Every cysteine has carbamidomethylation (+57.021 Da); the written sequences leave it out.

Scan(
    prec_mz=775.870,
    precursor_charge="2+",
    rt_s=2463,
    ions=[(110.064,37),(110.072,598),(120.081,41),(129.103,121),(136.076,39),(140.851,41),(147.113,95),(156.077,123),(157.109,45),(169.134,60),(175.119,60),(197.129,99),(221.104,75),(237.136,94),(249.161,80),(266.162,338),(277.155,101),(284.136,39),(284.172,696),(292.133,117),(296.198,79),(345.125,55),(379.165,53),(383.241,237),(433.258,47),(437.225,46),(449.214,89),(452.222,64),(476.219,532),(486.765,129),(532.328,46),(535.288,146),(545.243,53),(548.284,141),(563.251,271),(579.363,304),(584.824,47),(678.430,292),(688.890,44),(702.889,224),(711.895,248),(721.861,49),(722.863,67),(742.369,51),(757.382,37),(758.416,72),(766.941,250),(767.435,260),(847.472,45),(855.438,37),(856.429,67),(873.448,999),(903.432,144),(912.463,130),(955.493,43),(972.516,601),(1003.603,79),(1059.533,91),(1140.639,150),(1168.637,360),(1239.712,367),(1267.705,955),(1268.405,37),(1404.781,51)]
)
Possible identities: {"GTADFFGLNHQTSR": 0.90}
Modifications: none
Calculated monoisotopic mass: 1549.7274 Da
Precursor neutral mass: 1549.725 Da
Residues the ladder does not order: G1-F5, N9-S13
Annotated peaks:
y1: 175.119
y6: 742.369
y7: 855.438
y8: 912.463
y9: 1059.533
y1-18: 157.109
immonium H: 110.072
immonium F: 120.081
Probably mixed in: RYEVPIDVPVVHK, charge 2, m/z 775.94; its peaks: y1 147.113, y2 284.172, y3 383.241, b3 449.214, b4 548.284, y5 579.363, y6 678.430, b6 758.416, b7 873.448, b8 972.516, b10 1168.637, b11 1267.705

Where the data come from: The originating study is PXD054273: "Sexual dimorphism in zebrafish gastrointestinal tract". The biological source of the sample is Danio rerio. Sample conditions: material: gastrointestinal tract. Digestion was done with trypsin. These are HCD spectra acquired on Q Exactive HF.